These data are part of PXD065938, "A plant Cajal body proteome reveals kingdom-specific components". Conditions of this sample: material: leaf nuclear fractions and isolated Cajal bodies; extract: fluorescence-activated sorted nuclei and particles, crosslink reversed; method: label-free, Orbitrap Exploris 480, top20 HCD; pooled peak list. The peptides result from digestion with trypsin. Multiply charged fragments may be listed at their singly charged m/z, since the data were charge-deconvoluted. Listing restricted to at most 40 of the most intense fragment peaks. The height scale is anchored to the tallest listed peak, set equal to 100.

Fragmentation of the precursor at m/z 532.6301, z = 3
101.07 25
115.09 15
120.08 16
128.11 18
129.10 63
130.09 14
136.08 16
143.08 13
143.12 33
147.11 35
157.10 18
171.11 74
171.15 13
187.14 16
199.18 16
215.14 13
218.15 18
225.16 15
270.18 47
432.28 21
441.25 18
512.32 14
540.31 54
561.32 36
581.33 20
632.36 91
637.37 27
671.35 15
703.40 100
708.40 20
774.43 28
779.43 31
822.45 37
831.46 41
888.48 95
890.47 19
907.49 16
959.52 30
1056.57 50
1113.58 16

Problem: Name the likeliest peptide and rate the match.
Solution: VAVVGGGPAGGAAAETLAK
Probability correct: 99%

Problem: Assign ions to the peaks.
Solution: 147.11 -> y1, 218.15 -> y2, 432.28 -> y4, 561.32 -> y5, 632.36 -> y6, 703.40 -> y7, 774.43 -> y8, 831.46 -> y9, 888.48 -> y10, 959.52 -> y11, 1056.57 -> y12, 1113.58 -> y13, 171.11 -> b2, 270.18 -> b3, 540.31 -> b7, 637.37 -> b8, 708.40 -> b9, 822.45 -> b11, 129.10 -> y1-H2O, 130.09 -> y1-NH3, 143.12 -> a2, 512.32 -> a7, 115.09 -> internal AA-CO, 143.08 -> internal AA, 157.10 -> internal VG, 187.14 -> internal TL-CO, 215.14 -> internal TL

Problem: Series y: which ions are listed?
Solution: y1, y2, y4, y5, y6, y7, y8, y9, y10, y11, y12 and y13.